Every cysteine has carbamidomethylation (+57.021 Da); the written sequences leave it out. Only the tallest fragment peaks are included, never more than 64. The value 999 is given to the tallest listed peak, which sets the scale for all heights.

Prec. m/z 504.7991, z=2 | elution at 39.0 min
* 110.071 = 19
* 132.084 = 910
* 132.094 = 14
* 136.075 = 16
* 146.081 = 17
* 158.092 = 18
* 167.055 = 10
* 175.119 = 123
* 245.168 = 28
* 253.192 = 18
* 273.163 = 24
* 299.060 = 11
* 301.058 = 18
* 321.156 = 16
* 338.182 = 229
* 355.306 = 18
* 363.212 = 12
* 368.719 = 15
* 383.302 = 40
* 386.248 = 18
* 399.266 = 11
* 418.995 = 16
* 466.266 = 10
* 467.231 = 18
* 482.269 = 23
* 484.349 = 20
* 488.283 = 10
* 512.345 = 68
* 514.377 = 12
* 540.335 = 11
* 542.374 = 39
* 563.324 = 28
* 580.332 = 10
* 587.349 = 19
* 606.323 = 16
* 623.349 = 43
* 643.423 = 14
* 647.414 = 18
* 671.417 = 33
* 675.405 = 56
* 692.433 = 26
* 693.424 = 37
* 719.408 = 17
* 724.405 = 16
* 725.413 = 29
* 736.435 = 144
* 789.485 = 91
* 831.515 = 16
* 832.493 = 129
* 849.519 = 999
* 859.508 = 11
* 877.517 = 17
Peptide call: [+28.0313]-MIIK[+28.0313]EYR
Certainty: about even, 45%
Other contenders: [+28.0313]-MLLK[+28.0313]EYR - about even, 45%
Neutral mass: 1007.584 Da
Annotated peaks (top candidate):
- 175.119: y1
- 338.182: y2
- 623.349: y4
- 736.435: y5
- 368.719: y5++
- 849.519: y6
- 273.163: b2
- 386.248: b3
- 542.374: b4
- 671.417: b5
- 158.092: y1-NH3
- 321.156: y2-NH3
- 606.323: y4-NH3
- 719.408: y5-NH3
- 831.515: y6-H2O
- 832.493: y6-NH3
- 132.084: a1
- 245.168: a2
- 514.377: a4
- 643.423: a5
- 383.302: internal IIK[+28.0313]
- 512.345: internal IIK[+28.0313]E
- 136.075: Imm-Y

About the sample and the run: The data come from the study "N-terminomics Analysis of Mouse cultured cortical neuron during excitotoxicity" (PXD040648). Sample: Mus musculus. The sample: strain: C57BL/6; material: primary cortical neurons (embryonic, 7 days in vitro); medium: neurobasal medium with B27; extract: N-terminal peptide enrichment (TAILS); fraction: fraction 2. Proteins were cut into peptides with trypsin. The measurements used LTQ Orbitrap as the mass spectrometer and HCD for fragmentation.